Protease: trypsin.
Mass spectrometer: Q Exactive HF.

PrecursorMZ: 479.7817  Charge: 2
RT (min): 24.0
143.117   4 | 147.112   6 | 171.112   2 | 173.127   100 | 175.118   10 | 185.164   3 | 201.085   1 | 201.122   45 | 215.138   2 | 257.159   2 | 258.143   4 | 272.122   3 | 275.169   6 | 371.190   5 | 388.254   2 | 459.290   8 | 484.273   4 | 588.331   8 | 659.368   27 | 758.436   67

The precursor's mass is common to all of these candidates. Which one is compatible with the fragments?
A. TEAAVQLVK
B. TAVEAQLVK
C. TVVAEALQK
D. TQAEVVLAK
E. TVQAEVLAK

C, i.e. TVVAEALQK.

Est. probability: 99%
Labelled peaks:
143.12,internal VA-CO
147.11,y1
171.11,internal VA
173.13,a2
201.09,internal AE
201.12,b2
257.16,y2-H2O
258.14,y2-NH3
272.12,internal AEA
275.17,y2
371.19,internal VAEA
388.25,y3
459.29,y4
588.33,y5
659.37,y6
758.44,y7